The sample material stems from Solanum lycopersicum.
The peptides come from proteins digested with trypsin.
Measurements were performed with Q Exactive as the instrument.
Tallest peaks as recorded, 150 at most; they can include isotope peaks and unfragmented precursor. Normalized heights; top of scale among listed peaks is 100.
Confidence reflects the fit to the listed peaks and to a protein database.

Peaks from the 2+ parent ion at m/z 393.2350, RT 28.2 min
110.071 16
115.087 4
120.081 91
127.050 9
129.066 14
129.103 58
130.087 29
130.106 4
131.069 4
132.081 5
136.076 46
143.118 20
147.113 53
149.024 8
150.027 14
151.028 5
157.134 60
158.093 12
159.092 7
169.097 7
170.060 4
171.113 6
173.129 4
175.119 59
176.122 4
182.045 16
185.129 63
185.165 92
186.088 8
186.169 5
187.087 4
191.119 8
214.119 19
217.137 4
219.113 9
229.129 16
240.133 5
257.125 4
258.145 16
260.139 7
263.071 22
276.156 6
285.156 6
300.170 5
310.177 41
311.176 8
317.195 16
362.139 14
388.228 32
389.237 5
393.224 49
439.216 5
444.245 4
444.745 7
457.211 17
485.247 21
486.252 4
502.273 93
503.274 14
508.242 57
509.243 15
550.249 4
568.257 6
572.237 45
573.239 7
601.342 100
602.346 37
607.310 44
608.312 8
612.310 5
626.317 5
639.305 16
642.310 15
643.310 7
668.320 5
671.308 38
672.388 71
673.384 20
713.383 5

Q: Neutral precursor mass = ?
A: The neutral mass is 784.455 Da, from (m/z − 1.00728) × 2.

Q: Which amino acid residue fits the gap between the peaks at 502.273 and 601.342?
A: The observed gap, 99.069, agrees with the residue mass of valine (V), 99.068.

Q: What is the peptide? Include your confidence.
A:
1) IAVNAAAR: 99%

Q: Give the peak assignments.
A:
a2	157.134
y1-NH3	158.093
y1	175.119
y1 13C	176.122
b2	185.129
int. AAA	214.119
y2-NH3	229.129
int. NAA	257.125
int. AVN	285.156
y3-NH3	300.170
y3	317.195
y4	388.228
y5-NH3	485.247
y5-NH3 13C	486.252
y5	502.273
y5 13C	503.274
y6	601.342
y6 13C	602.346
y7	672.388